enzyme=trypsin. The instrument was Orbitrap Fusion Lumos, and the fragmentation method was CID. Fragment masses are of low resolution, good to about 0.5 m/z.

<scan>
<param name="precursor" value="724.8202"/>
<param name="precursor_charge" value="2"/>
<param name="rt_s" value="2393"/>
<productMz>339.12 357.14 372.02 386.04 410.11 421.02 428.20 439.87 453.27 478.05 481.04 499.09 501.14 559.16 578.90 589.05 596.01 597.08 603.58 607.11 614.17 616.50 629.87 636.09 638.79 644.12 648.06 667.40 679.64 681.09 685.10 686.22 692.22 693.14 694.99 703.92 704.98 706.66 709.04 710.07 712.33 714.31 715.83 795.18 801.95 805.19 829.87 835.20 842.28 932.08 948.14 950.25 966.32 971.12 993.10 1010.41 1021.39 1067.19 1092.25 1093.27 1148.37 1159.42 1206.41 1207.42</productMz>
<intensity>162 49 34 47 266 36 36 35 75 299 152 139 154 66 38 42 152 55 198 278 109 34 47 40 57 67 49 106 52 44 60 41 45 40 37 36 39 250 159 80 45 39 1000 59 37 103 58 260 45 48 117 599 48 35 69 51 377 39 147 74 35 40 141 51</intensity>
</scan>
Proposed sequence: EINAADIDEGMDR (99%)
PTMs: none
Elemental formula: C57H93N17O25S
Calculated monoisotopic mass: 1447.6249 Da
Mass error: +0.6 ppm
Cleavages seen: 9 of 12
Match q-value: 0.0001
Order not fixed by the main ion series: E1-I2, I7-D8, D12-R13
Matched peaks:
b3-H2O+ 339.12
b3+ 357.14
b4-H2O+ 410.11
y3+ 421.02
b4+ 428.20
y4+ 478.05
b5-H2O+ 481.04
b5+ 499.09
y5-H2O+ 589.05
y11++ 603.58
y5+ 607.11
b6+ 614.17
precursor-H2O++ 715.83
y7+ 835.20
b8+ 842.28
y8+ 950.25
y9+ 1021.39
y10+ 1092.25
y10+ iso1 1093.27
b11+ 1159.42
y11+ 1206.41
y11+ iso1 1207.42